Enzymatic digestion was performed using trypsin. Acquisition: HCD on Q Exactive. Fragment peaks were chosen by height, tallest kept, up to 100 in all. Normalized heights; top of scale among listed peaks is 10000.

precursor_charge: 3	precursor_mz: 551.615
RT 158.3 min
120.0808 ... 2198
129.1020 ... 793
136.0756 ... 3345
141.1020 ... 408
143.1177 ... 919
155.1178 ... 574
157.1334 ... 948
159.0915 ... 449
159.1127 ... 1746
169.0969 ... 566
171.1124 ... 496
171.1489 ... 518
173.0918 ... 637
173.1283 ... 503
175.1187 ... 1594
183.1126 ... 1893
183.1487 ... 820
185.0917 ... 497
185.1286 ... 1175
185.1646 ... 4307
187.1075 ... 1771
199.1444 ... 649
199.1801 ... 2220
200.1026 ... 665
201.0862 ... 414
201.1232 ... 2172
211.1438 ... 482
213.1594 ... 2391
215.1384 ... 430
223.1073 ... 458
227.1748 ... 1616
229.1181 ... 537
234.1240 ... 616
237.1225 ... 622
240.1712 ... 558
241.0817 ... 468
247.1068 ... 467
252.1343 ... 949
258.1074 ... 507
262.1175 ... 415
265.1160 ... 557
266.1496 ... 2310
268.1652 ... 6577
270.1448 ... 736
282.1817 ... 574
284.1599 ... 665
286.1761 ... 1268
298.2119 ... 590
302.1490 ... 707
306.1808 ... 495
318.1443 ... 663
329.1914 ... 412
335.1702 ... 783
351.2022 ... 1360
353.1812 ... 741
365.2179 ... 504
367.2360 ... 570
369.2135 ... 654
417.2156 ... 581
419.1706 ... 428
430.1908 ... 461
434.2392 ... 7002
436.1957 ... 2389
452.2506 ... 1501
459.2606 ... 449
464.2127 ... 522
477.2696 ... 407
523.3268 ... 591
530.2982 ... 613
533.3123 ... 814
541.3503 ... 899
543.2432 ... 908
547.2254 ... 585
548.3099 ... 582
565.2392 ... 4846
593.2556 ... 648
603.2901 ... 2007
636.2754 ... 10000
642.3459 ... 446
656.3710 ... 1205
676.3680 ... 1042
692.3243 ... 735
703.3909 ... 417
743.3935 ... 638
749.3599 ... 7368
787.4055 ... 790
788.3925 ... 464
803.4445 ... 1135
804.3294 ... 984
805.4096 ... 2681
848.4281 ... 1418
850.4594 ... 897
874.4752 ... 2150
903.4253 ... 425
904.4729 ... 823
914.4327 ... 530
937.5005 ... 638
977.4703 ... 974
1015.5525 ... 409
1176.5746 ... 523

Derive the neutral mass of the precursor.
From (m/z − 1.00728) × 3 we get 1651.823 Da.

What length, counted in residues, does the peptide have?
14 residues long.

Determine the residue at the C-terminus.
That is arginine (R).

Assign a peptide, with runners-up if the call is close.
IVYTAQEVLAETC(cam)R [near certain, 99%]

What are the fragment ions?
175.1187	y1
436.1957	y3
565.2392	y4
636.2754	y5
749.3599	y6
848.4281	y7
977.4703	y8
1176.5746	y10
213.1594	b2
477.2696	b4
548.3099	b5
676.3680	b6
805.4096	b7
904.4729	b8
419.1706	y3-NH3
547.2254	y4-H2O
459.2606	b4-H2O
530.2982	b5-H2O
185.1646	a2
430.1908	int. TAQE
464.2127	int. YTAQ
136.0756	Imm-Y

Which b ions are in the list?
b2, b4, b5, b6, b7 and b8.

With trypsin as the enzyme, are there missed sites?
None present.